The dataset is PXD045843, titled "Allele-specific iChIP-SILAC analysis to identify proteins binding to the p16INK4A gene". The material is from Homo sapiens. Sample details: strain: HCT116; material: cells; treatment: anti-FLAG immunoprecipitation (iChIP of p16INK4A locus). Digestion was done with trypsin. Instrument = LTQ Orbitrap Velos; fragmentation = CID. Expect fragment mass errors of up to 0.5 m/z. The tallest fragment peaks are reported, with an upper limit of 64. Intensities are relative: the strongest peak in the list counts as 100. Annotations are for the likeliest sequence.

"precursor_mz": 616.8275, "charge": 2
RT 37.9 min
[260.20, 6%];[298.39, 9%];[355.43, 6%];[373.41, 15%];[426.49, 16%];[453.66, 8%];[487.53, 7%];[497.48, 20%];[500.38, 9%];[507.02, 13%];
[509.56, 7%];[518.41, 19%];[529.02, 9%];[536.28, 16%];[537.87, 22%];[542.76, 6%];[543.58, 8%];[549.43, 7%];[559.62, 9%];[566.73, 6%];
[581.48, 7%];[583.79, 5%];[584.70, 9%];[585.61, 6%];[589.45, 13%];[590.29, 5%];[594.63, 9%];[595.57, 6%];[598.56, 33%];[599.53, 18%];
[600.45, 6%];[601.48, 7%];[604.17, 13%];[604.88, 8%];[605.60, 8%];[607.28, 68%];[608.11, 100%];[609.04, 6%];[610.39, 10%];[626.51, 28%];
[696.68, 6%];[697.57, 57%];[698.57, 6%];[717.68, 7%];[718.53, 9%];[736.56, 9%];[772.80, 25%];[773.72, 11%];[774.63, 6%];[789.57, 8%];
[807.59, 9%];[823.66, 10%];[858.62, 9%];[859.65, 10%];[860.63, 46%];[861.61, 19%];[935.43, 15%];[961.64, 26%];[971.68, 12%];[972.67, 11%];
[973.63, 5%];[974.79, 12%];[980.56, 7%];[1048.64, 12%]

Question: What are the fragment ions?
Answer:
ion	m/z
y2	298.39
b4-H2O	355.43
b4	373.41
y3	426.49
y4	497.48
b5-H2O	518.41
b5	536.28
y10++	581.48
b6-H2O	589.45
b6-H2O isotope	590.29
p-H2O++	608.11
y5	626.51
y6	697.57
y6 isotope	698.57
b7-H2O	718.53
b7	736.56
b8-H2O	789.57
b8	807.59
y7	860.63
y7 isotope	861.61
y8	961.64
b10	1048.64

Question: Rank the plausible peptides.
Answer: ASLTYAEAQLR[+10.0083]
ID confidence: high

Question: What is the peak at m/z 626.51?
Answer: The identity of the m/z 626.51 peak is y5: the last 5 residues (EAQLR), charge 1+.

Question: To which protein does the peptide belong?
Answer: Exosome complex exonuclease RRP44 (DIS3, Q9Y2L1), residues 586 to 596.

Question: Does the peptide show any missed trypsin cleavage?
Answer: No, none.